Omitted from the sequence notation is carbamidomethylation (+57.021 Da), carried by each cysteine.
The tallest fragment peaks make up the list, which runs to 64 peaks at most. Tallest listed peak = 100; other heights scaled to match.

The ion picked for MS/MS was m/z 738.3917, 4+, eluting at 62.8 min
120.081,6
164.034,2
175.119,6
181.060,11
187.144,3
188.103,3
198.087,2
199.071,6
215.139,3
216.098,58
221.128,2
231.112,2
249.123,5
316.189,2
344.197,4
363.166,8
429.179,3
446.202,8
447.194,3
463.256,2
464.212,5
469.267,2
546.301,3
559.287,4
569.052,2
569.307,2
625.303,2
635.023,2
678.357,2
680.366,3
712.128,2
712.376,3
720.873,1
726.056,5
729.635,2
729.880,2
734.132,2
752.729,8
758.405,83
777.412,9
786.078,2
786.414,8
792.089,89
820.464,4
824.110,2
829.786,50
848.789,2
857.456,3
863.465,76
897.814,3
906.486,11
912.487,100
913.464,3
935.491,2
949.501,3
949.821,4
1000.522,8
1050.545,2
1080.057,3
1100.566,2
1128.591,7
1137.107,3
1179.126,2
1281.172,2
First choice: SQFTITPGSEQIRATIERDGYAQILR
Assignment confidence: fairly confident, 90%
Close rivals: none close
Modified residues: none
Theoretical neutral mass: 2949.5308 Da
Bonds covered: 11 of 25
Neutral mass: 2949.538 Da
Residues the ladder does not order: S1-Q2, G8-E10, Q11-E17, G20-L25
Peak identities:
120.081,6 = immonium F
164.034,2 = n/a
175.119,6 = y1
181.060,11 = n/a
187.144,3 = int(TI-CO)
188.103,3 = a2
198.087,2 = b2-H2O
199.071,6 = b2-NH3
215.139,3 = int(TI)
216.098,58 = b2
221.128,2 = int(FT-CO)
231.112,2 = int(FT-H2O)
249.123,5 = int(FT)
316.189,2 = int(TIT)
344.197,4 = n/a
363.166,8 = b3
429.179,3 = n/a
446.202,8 = b4-H2O
447.194,3 = b4-NH3
463.256,2 = int(FTIT)
464.212,5 = b4
469.267,2 = n/a
546.301,3 = y9++
559.287,4 = b5-H2O
569.052,2 = n/a
569.307,2 = n/a
625.303,2 = n/a
635.023,2 = y16+++
678.357,2 = n/a
680.366,3 = n/a
712.128,2 = n/a
712.376,3 = n/a
720.873,1 = n/a
726.056,5 = y19+++
729.635,2 = n/a
729.880,2 = n/a
734.132,2 = p-NH3++++
752.729,8 = n/a
758.405,83 = y20+++
777.412,9 = n/a
786.078,2 = n/a
786.414,8 = n/a
792.089,89 = y21+++
820.464,4 = y7
824.110,2 = n/a
829.786,50 = y22+++
848.789,2 = n/a
857.456,3 = b16-NH3++
863.465,76 = y23+++
897.814,3 = n/a
906.486,11 = n/a
912.487,100 = y24+++
913.464,3 = n/a
935.491,2 = y8
949.501,3 = n/a
949.821,4 = n/a
1000.522,8 = n/a
1050.545,2 = n/a
1080.057,3 = y19-NH3++
1100.566,2 = n/a
1128.591,7 = y20-NH3++
1137.107,3 = y20++
1179.126,2 = y21-NH3++
1281.172,2 = n/a

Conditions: Species in the dataset: Homo sapiens and Mus musculus. Sample conditions: strain: C57BL/6; material: cerebellum; genotype: wild type; extract: whole tissue lysate (8 M urea); method: Orbitrap Exploris 480. The protein sample was treated with trypsin for digestion. Fragmentation was carried out by HCD.